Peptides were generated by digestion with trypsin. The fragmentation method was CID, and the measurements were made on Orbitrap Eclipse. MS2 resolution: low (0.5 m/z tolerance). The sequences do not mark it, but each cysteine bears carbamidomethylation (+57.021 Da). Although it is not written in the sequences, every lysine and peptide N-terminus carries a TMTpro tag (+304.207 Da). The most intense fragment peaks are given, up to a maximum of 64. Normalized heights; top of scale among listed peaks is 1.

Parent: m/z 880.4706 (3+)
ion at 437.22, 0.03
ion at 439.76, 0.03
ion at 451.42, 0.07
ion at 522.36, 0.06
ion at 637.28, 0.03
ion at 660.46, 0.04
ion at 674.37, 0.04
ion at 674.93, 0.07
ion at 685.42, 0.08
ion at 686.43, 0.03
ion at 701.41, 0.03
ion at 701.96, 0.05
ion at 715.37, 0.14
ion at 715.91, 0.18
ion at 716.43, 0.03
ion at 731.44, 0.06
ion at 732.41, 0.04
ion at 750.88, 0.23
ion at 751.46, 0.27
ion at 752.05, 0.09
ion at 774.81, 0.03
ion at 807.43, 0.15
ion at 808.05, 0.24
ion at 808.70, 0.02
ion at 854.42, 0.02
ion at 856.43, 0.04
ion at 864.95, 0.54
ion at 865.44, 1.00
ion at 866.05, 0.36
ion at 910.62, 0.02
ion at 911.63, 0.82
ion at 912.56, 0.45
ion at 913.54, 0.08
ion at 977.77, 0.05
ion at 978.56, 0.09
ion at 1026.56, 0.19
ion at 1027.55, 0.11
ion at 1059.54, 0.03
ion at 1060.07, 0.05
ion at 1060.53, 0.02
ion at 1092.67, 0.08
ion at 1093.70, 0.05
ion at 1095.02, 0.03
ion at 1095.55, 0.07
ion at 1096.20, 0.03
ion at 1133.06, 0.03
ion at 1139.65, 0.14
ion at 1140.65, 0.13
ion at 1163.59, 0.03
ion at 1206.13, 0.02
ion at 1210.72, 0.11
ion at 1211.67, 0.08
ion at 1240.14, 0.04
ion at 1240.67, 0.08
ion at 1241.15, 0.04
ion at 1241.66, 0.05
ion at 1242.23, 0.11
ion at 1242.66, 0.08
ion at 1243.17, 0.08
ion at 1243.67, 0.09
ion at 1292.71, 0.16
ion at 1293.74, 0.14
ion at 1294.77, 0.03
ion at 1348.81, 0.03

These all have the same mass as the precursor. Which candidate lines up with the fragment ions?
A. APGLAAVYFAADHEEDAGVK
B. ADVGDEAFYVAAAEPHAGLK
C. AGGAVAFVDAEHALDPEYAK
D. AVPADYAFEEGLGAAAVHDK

C (AGGAVAFVDAEHALDPEYAK). Matched b and y ions by option: 3 for A, 3 for B, 23 for C and 8 for D.

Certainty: 0.99
Peak assignments: y1+ at 451.42 | y2+ at 522.36 | b5+ at 660.46 | y9++ at 674.37 | y3+ at 685.42 | y3+ 13C at 686.43 | b12++ at 715.37 | b6+ at 731.44 | b13++ at 750.88 | b14++ at 807.43 | b15++ at 865.44 | y5+ at 911.63 | y5+ 13C at 912.56 | y6+ at 1026.56 | y6+ 13C at 1027.55 | b18++ at 1059.54 | b9+ at 1092.67 | b9+ 13C at 1093.70 | y7+ at 1139.65 | y7+ 13C at 1140.65 | b10+ at 1163.59 | y8+ at 1210.72 | y8+ 13C at 1211.67 | b11+ at 1292.71 | b11+ 13C at 1293.74